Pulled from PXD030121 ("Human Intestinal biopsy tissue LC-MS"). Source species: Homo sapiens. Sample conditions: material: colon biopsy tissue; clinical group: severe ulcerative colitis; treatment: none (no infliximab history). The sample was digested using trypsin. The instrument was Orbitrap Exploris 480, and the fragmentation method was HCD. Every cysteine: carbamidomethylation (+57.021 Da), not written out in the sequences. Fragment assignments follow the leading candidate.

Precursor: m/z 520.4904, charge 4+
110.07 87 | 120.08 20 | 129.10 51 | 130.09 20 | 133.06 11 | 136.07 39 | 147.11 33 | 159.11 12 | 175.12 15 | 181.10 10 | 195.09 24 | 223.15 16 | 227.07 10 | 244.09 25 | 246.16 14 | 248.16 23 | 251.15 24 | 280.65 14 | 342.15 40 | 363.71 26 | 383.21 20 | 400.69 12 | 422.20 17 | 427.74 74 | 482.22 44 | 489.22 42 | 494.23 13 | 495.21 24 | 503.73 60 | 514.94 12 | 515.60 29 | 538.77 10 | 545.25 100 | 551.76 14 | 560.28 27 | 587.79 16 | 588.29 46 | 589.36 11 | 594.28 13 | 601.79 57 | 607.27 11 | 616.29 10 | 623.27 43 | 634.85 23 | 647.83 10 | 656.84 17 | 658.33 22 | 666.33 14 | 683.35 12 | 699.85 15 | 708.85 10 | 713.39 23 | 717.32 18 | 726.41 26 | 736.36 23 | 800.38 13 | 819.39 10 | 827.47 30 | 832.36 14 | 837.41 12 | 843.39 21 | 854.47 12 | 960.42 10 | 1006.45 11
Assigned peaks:
  110.07 immonium H
  503.73 y7²⁺
  588.29 b5
  489.22 b4
  342.15 b3
  136.07 immonium Y
  560.28 y8²⁺
  495.21 y7-NH3²⁺
  195.09 b2
  843.39 y6
  383.21 y3
  120.08 immonium F
  717.32 b6
  422.20 y6²⁺
  175.12 y1
  832.36 b7
  551.76 y8-NH3²⁺
  666.33 y5-NH3
  246.16 y2
  683.35 y5
  1006.45 y7
  960.42 b8
Match: GHFFVEDQIYCEK(carb)HAR
Estimated probability: 0.90
Other candidates: nothing close
Modifications: carbamylation on K13
Molecular formula: C92H131N27O27S
Mass error: -5.0 ppm
Matched intensity: 38%
From protein: PDZ and LIM domain protein 1 (PDLIM1, O00151)
Residues: 297-312
Taxon: Homo sapiens
Order taken from the database: G1-H2, E12-K13